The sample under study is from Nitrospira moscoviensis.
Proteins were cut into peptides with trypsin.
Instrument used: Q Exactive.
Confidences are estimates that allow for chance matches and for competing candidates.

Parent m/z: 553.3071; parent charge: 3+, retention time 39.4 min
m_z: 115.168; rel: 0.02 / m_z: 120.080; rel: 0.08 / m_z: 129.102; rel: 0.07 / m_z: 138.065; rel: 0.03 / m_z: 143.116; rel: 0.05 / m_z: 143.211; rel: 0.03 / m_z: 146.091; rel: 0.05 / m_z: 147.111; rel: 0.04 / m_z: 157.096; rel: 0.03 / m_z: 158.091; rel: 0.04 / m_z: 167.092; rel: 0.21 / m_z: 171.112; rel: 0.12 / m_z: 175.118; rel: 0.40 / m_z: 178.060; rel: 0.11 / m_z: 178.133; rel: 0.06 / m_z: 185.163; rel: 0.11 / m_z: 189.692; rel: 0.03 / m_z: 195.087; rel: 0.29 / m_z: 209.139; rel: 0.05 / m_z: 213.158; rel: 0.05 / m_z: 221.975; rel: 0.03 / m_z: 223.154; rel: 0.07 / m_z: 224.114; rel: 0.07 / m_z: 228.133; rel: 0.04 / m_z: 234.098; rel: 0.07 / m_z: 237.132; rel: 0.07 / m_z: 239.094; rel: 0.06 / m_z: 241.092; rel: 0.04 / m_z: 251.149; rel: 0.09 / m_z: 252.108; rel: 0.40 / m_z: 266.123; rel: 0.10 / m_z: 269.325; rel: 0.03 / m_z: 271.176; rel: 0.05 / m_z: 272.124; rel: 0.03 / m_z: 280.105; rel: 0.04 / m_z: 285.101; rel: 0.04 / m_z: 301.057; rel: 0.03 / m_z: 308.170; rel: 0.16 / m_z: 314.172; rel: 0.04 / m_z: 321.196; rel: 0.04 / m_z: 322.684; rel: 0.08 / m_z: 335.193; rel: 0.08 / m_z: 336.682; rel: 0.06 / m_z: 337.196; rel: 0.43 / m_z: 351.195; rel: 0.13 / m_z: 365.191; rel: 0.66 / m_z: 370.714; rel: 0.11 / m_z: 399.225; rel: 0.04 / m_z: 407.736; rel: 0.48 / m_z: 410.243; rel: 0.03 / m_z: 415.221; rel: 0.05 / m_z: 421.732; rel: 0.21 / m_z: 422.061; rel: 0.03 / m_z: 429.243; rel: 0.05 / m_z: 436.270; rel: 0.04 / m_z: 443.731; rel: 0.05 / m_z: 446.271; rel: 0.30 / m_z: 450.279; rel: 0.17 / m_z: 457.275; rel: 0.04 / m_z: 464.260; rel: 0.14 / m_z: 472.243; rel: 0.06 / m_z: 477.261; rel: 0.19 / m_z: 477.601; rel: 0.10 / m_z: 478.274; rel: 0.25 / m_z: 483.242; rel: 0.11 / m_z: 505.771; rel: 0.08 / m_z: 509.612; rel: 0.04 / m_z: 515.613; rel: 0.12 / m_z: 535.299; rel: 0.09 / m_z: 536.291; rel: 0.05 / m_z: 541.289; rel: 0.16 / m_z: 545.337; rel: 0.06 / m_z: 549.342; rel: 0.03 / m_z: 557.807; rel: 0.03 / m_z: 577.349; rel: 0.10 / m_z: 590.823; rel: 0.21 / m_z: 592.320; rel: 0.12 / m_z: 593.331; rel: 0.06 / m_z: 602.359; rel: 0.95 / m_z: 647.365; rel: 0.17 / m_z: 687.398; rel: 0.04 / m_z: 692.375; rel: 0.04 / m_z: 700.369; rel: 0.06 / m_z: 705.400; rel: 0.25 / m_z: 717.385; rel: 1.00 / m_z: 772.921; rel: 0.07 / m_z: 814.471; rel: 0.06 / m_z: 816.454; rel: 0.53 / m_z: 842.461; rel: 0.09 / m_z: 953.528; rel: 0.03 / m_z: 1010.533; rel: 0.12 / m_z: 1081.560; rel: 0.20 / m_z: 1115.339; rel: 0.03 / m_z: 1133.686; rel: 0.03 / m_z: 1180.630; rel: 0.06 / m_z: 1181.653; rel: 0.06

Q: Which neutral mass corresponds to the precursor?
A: 1656.899 Da, where the mass equals 3 times (m/z − 1.00728).

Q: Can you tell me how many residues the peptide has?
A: The peptide has 17 residues.

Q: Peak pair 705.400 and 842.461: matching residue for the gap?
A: The gap amounts to 137.061; the matching residue is histidine (H) at residue mass 137.059.

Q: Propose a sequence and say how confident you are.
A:
- IGGHLVAGHVDGVGTIR, confident, 99%

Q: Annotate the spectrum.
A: 129.102: int(GV-CO), 143.116: a2, 157.096: int(GV), 158.091: y1-NH3, 167.092: int(GH-CO), 171.112: b2, 175.118: y1, 185.163: int(LV-CO), 195.087: int(GH), 209.139: int(HV-CO), 213.158: int(LV), 223.154: int(HL-CO), 228.133: b3, 237.132: int(HV), 251.149: int(HL), 252.108: int(GGH), 266.123: int(AGH), 271.176: y2-NH3, 272.124: int(VDG), 308.170: int(GHL), 337.196: a4, 365.191: b4, 421.732: b9++, 429.243: y4-NH3, 446.271: y4, 450.279: a5, 477.261: y9++, 477.601: y14+++, 478.274: b5, 505.771: y10++, 515.613: y16+++, 541.289: y11++, 545.337: y5, 577.349: b6, 590.823: y12++, 602.359: y6, 647.365: y13++, 705.400: b8, 717.385: y7, 772.921: y16++, 816.454: y8, 842.461: b9, 1010.533: y10, 1180.630: y12